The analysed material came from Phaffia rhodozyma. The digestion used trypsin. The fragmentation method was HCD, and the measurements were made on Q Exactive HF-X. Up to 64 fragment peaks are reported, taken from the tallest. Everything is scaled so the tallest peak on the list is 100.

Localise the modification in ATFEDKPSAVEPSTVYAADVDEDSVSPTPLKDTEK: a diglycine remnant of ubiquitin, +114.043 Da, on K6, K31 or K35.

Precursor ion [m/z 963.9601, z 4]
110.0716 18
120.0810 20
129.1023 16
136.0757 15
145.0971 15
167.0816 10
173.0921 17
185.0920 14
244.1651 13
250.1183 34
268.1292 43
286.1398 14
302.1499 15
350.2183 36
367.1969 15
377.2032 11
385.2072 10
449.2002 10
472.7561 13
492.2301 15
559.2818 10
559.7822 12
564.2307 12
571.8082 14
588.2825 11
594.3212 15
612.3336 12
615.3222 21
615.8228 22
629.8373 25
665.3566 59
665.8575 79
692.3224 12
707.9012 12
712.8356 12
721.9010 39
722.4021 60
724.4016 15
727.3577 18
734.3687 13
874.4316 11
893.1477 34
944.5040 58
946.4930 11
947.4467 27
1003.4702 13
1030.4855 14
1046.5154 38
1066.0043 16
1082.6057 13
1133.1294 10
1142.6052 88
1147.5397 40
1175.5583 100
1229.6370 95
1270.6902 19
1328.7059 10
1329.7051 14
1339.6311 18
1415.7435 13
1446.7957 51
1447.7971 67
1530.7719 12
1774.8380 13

K31 is the modified position, so the peptide reads ATFEDKPSAVEPSTVYAADVDEDSVSPTPLK(+114.04)DTEK. The site that agrees with y3 at 377.2032 and y4 at 492.2301 is K31 and not K35. Judged by y9 at 1142.6052, b11 at 1175.5583 and y10 at 1229.6370, the fit is to K31 and not to K6.

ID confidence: 0.99
Ion assignments:
- immonium F, 120.08
- y1-H2O, 129.10
- immonium Y, 136.08
- a2, 145.10
- internal PS-H2O, 167.08
- b2, 173.09
- internal PS, 185.09
- internal PST-H2O, 268.13
- internal PST, 286.14
- b3-H2O, 302.15
- y3, 377.20
- internal PSTV, 385.21
- b4, 449.20
- y7²⁺, 472.76
- y4, 492.23
- b5, 564.23
- y9²⁺, 571.81
- b11²⁺, 588.28
- y10²⁺, 615.32
- y10²⁺ M+1, 615.82
- b6, 692.32
- y5, 734.37
- y7, 944.50
- b9, 947.45
- y18²⁺, 1030.49
- b10, 1046.52
- y19²⁺, 1066.00
- y9, 1142.61
- y20²⁺, 1147.54
- b11, 1175.56
- y10, 1229.64
- y11, 1328.71
- y11 M+1, 1329.71
- y24²⁺, 1339.63
- y12, 1415.74
- y13, 1530.77
- y15, 1774.84